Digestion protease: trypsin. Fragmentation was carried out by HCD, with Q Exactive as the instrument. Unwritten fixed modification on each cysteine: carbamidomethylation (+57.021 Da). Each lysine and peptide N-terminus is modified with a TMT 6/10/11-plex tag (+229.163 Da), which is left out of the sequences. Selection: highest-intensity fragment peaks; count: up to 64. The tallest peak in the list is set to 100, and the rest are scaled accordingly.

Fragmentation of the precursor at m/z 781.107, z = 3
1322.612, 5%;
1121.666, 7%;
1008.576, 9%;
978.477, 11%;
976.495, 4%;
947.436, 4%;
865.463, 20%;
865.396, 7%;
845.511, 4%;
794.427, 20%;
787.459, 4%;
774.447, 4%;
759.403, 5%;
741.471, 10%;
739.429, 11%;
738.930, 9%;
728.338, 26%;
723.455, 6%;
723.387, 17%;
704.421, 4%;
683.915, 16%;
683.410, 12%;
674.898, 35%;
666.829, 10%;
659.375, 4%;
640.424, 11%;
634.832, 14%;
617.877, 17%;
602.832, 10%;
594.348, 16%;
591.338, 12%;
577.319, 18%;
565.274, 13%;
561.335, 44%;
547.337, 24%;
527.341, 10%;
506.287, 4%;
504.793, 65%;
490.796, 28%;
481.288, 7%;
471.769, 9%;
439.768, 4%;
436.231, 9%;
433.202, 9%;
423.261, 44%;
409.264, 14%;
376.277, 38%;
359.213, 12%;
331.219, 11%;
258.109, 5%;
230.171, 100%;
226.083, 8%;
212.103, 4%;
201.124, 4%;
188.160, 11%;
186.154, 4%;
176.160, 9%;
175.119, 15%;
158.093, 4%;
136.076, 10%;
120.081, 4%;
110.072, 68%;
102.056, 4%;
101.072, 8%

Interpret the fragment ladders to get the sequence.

The neutral mass calculated from the precursor m/z 781.107 and charge 3+ is 2340.299 Da.

We read the y series from the C-terminus, starting from water plus a proton (19.018):
y1 376.277: +357.259 = K(+229.16)
y ion 594.348: +218.071 = a mass that would fit A + M(+15.99), or M + S
y ion 723.387: +129.039 = E
y ion 794.427: +71.040 = A
y ion 865.463: +71.036 = A
Gap between the last y ion and the whole peptide (MH+): 1475.84 = a gap, left open

b ladder, starting at 1.007 for a proton, read from the N-terminus:
b1 359.213: +358.206 = E with the terminal +229.16
b3 845.511: +486.298 = a mass that would fit E + K(+229.16)
b4 1008.576: +163.065 = Y
b5 1121.666: +113.090 = L/I

Given the precursor mass, the b ion at 1121.666 and the y ion at 865.463 break bonds that are 355.18 apart: a gap, left open

Result: E[486.298]YL[355.18]AAE[218.071]K, incomplete where a mass is shown. Read L as L or I.

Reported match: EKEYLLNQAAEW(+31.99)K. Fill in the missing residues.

486.298: K(+229.16)E, 486.300 by calculation
355.18: LNQ, 355.186 by calculation
218.071: W(+31.99), 218.069 by calculation
The peptide's calculated mass is 2340.293 Da.

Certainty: 90%
Fragment assignments: y1 376.277; y2 594.348; y3 723.387; y4 794.427; y5 865.463; b1 359.213; b3 845.511; b3++ 423.261; b4 1008.576; b4++ 504.793; b5 1121.666; b5++ 561.335; b6++ 617.877; b7++ 674.898; b8++ 738.930; b9++ 774.447; y2-NH3 577.319; y6-NH3 976.495; a1 331.219; Q immonium 101.072; E immonium 102.056; Y immonium 136.076; tag ion 230.171; b8++ iso1 739.429